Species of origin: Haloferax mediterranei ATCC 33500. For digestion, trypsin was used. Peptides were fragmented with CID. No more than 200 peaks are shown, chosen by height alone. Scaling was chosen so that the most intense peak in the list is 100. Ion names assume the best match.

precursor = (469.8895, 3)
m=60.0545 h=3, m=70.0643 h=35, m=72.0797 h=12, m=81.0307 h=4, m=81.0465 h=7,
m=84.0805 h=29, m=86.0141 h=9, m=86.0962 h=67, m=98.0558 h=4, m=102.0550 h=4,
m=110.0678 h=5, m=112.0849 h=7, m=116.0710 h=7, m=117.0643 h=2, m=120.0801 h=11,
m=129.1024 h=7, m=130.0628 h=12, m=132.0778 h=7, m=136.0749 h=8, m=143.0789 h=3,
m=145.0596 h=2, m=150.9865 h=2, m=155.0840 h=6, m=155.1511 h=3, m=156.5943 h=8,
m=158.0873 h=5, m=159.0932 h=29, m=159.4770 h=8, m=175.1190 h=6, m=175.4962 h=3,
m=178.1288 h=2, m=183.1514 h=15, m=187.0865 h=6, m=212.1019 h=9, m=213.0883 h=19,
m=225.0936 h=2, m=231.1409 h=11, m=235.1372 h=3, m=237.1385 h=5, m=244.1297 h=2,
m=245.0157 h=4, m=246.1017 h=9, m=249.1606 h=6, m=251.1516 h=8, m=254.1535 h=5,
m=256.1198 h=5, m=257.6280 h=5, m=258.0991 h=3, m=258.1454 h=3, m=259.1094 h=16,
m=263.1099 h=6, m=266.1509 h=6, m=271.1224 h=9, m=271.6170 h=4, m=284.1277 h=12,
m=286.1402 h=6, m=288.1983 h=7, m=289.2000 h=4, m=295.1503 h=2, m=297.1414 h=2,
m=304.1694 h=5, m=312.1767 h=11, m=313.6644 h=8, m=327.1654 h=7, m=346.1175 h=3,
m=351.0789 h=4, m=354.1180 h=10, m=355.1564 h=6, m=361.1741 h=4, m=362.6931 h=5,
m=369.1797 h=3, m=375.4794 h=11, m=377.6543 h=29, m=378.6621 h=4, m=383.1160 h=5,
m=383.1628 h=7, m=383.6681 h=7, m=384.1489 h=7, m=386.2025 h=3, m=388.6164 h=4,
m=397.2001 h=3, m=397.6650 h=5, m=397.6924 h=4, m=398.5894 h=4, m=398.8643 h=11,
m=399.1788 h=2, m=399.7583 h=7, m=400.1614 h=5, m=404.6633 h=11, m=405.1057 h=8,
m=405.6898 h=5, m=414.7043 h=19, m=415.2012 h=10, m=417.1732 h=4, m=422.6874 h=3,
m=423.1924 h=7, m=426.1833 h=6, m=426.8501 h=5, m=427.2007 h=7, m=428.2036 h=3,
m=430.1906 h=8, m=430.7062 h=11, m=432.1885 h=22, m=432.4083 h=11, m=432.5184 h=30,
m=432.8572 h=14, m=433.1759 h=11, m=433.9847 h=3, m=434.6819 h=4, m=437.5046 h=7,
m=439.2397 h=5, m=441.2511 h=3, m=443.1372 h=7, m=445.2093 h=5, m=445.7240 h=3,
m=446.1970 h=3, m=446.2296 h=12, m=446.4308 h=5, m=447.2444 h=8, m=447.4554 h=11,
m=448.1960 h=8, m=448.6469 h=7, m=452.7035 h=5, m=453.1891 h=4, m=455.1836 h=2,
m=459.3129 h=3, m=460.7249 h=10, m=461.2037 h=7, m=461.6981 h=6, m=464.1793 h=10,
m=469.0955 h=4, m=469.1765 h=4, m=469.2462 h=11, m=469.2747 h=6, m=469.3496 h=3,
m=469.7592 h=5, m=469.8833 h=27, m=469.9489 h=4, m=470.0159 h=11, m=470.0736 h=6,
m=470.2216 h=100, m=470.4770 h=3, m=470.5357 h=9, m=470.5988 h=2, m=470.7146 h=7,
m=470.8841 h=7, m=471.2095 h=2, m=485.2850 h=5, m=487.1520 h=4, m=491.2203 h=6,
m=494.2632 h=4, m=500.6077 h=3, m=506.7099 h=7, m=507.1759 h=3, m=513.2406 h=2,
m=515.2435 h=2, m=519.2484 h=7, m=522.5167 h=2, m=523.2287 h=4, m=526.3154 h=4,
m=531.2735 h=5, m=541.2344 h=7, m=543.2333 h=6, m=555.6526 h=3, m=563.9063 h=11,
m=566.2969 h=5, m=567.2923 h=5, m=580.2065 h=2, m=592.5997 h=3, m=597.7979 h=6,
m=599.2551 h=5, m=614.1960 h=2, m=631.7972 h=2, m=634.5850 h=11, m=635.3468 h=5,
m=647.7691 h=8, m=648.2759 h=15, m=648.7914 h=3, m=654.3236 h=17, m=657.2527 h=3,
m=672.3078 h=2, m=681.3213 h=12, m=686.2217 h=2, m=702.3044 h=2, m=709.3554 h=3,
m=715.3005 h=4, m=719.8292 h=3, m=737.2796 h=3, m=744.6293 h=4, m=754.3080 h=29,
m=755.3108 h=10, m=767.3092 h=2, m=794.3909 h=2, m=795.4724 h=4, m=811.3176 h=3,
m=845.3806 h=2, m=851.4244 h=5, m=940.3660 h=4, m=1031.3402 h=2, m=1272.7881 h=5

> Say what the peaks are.
Imm-P 70.0643
Imm-L/I 86.0962
Imm-E 102.0550
Imm-R-NH3 112.0849
y2++ 156.5943
Imm-W 159.0932
y1 175.1190
a2 183.1514
y4-NH3++ 263.1099
y4++ 271.6170
y2-NH3 295.1503
y2 312.1767
y6++ 377.6543
b4 397.2001
y3 427.2007
y3 13C 428.2036
int. PDDD 443.1372
y7-H2O++ 461.6981
int. PGEAW 541.2344
y10++ 599.2551
y11++ 647.7691
b6 654.3236
y5 657.2527
y6-NH3 737.2796
y6 754.3080
y6 13C 755.3108

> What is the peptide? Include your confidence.
LPGEAWPDDDHR
Assignment confidence: very likely
Competing matches: none